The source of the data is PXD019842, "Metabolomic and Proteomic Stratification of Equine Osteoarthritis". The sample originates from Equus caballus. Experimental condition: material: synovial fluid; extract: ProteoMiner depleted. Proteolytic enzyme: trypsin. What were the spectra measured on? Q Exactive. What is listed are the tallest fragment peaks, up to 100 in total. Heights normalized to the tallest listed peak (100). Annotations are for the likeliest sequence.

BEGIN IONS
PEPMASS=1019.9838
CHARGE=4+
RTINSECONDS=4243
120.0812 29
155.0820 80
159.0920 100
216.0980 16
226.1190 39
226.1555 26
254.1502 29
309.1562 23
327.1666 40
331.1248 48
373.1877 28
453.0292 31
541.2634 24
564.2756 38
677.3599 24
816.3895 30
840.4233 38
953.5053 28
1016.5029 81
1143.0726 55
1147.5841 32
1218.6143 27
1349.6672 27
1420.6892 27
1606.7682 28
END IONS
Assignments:
564.2756 → y6
677.3599 → y7
840.4233 → y8
953.5053 → y9
1147.5841 → y11
1349.6672 → y13
1606.7682 → y16
1016.5029 → y20++
1143.0726 → y23++
155.0820 → int PG
216.0980 → int SQ
226.1190 → int QP
254.1502 → int PGV
309.1562 → int PTQ-H2O
327.1666 → int PTQ
331.1248 → int SQD
373.1877 → int PQF
541.2634 → int PTQVD
120.0812 → imm. F
159.0920 → imm. W
Hits:
- DTSSGGTGQPQFISQDWPGVPTQVDAAMAGHIYISGSASR (90%)
Modifications: none
Calculated mass: 4075.8970 Da
Error: +2.2 ppm
Bonds covered: 9 of 39
Species: Equus caballus
Residues whose order the peaks leave open: D1-W17, P18-V20, P21-V24, D25-A27, M28-A29, G30-H31, S35-R40